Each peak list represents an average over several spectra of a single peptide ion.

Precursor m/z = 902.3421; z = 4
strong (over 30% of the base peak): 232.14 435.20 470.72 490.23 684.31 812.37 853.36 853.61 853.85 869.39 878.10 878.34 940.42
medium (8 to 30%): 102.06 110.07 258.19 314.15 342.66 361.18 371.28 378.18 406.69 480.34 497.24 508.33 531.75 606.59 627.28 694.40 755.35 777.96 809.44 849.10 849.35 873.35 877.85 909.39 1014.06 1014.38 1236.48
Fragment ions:
* 232.14 = y2
* 361.18 = y3
* 490.23 = y4
* 627.28 = y5
* 314.15 = y5(2+)
* 684.31 = y6
* 342.66 = y6(2+)
* 755.35 = y7
* 378.18 = y7(2+)
* 812.37 = y8
* 406.69 = y8(2+)
* 869.39 = y9
* 435.20 = y9(2+)
* 940.42 = y10
* 470.72 = y10(2+)
* 909.39 = y19(2+)
* 606.59 = y19(3+)
* 258.19 = b1
* 371.28 = b2
* 508.33 = b3
* 694.40 = b5
* 809.44 = b6
* 497.24 = b8-H3PO4(2+)
* 480.34 = a3
* 877.85 = p-H3PO4(4+)
* 102.06 = E immonium
* 110.07 = H immonium
* 878.10 = p-H3PO4(4+) 13C
* 878.34 = p-H3PO4(4+) 13C2
Matches: {"(+144.10)-LIHGEDS(+79.97)DS(+79.97)EGDDDGRGSSGC(+57.02)SEAGGAGHEEGR": "medium", "(+144.10)-LIHGEDS(+79.97)DSEGDDDGRGSSGC(+57.02)S(+79.97)EAGGAGHEEGR": "very low", "(+144.10)-LIHGEDS(+79.97)DSEGDDDGRGS(+79.97)SGC(+57.02)SEAGGAGHEEGR": "very low", "(+144.10)-LIHGEDS(+79.97)DSEGDDDGRGSS(+79.97)GC(+57.02)SEAGGAGHEEGR": "very low"}
These differ only in where the modification sits.
Source protein: (E3-independent) E2 ubiquitin-conjugating enzyme UBE2O (Ube2o, Q6ZPJ3); Position in protein: 76-108; Species: Mus musculus

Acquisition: The specimen is from Mus musculus. The data were collected using HCD fragmentation.